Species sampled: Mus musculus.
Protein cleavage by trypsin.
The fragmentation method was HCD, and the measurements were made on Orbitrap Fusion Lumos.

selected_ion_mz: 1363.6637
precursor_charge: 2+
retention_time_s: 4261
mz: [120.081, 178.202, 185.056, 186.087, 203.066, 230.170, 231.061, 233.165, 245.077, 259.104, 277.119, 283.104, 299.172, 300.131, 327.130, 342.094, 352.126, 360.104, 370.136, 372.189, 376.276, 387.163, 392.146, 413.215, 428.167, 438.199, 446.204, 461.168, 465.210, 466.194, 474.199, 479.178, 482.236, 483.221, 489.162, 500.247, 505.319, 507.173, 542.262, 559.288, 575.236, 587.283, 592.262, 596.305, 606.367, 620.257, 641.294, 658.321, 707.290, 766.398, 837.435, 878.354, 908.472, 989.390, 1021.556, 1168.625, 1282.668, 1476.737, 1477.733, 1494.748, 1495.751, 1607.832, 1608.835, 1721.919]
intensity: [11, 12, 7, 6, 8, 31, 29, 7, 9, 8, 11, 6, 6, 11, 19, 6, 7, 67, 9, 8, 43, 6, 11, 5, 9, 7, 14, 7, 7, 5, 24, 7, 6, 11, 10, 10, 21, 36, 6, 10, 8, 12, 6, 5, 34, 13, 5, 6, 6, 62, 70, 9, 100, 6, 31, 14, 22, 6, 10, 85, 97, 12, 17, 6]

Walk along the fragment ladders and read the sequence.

Precursor m/z = 1363.6637, charge = 2+, neutral mass = 2725.313 Da.

y ladder, read from the C-terminal end, beginning with water plus a proton (19.018):
y1 376.276: +357.258 = K(+229.16)
y2 505.319: +129.043 = E
y3 606.367: +101.048 = T
y4 766.398: +160.031 = C(+57.02)
y5 837.435: +71.037 = A
y6 908.472: +71.037 = A
y7 1021.556: +113.084 = L/I
y8 1168.625: +147.069 = F
y9 1282.668: +114.043 = N
y11 1494.748: +212.080 = a gap (could be D + P, in either order)
y12 1607.832: +113.084 = L/I
From the final y ion to the whole peptide (MH+): 1118.49 = an unresolved gap

b series from the N-terminal end, starting value H+ (1.007):
b2 231.061: +230.054 = possibly D + D
b3 360.104: +129.043 = E
b4 507.173: +147.069 = F
b5 620.257: +113.084 = L/I
b6 707.290: +87.033 = S
b8 878.354: +171.064 = a gap (could be G + N, in either order)

From b 878.354, y 1607.832 and the neutral mass: 241.14 = a gap (could be L/I + Q, in either order)

So far the sequence reads <gap 230.054>EFLS<gap 171.064><gap 241.14>L<gap 212.080>NFLAAC[Carbamidomethyl]TEK[TMT6plex], with masses in place of the unread parts. Leu and Ile weigh the same, so both are written L.

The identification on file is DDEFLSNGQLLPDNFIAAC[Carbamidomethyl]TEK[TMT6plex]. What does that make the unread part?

The gap of 230.054 is DD, calculated 230.054.
The gap of 171.064 is NG, calculated 171.064.
The gap of 241.14 is QL, calculated 241.143.
The gap of 212.080 is PD, calculated 212.080.
Peptide mass: 2725.311 Da (calculated).

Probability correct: 0.99
Assigned peaks: 908.472 y6; 1495.751 y11 isotope; 1494.748 y11; 837.435 y5; 360.104 b3; 766.398 y4; 376.276 y1; 507.173 b4; 606.367 y3; 230.170 cleaved tag; 1021.556 y7; 231.061 b2; 474.199 int PDNF; 1282.668 y9; 505.319 y2; 327.130 int PDN; 1608.835 y12 isotope; 1168.625 y8; 620.257 b5; 587.283 int PDNFI; 1607.832 y12; 392.146 int DEF; 277.119 int EF; 300.131 int NGQ; 120.081 F immonium; 489.162 b4-H2O; 1477.733 y11-NH3; 245.077 int DE; 878.354 b8; 259.104 int SNG; 372.189 int LSNG; 203.066 a2; 479.178 a4; 342.094 b3-H2O; 186.087 int GQ; 592.262 a5; 707.290 b6; 1476.737 y11-H2O; 989.390 b9-NH3; 387.163 int SNGQ; 658.321 int PDNFIA; 299.172 int GQL; 413.215 int NGQL